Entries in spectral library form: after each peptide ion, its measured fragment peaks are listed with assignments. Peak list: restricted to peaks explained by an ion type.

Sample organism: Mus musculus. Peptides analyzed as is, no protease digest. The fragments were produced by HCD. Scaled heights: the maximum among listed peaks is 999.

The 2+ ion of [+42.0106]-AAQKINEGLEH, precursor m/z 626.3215
[
m=101.071 h=137 [imm(Q)]
m=102.055 h=126 [imm(E)]
m=110.072 h=449 [imm(H)]
m=156.077 h=999 [y1]
m=185.092 h=265 [b2]
m=200.103 h=312 [int. AQ]
m=244.093 h=102 [int. NE]
m=267.109 h=149 [y2-18]
m=285.119 h=181 [y2]
m=313.151 h=130 [b3]
m=455.225 h=108 [y4]
m=470.249 h=109 [y8^2+]
m=554.329 h=109 [b5]
m=569.797 h=122 [y10^2+]
m=617.315 h=75 [precursor-18^2+]
m=617.807 h=131 [precursor-17^2+]
m=698.311 h=182 [y6]
m=811.395 h=288 [y7]
m=939.489 h=171 [y8]
]
Assignment confidence: 0.99

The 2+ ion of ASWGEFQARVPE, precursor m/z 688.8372
[
m=101.071 h=54 [imm(Q)]
m=102.055 h=87 [imm(E)]
m=120.081 h=235 [imm(F)]
m=131.082 h=53 [a2]
m=159.077 h=97 [b2]
m=159.092 h=999 [imm(W)]
m=197.129 h=65 [int. VP]
m=244.108 h=64 [int. WG]
m=245.113 h=934 [y2]
m=246.124 h=79 [int. SW-28]
m=274.119 h=82 [int. SW]
m=327.145 h=130 [b3-18]
m=344.182 h=61 [y3]
m=373.151 h=81 [int. WGE]
m=384.167 h=65 [b4-18]
m=500.283 h=125 [y4]
m=571.320 h=236 [y5]
m=601.286 h=69 [y10-17^2+]
m=699.379 h=202 [y6]
m=846.447 h=447 [y7]
m=975.490 h=179 [y8]
m=1032.511 h=590 [y9]
m=1033.477 h=85 [b9]
m=1104.560 h=149 [a10]
m=1132.554 h=223 [b10]
m=1218.591 h=70 [y10]
]
Assignment confidence: 0.99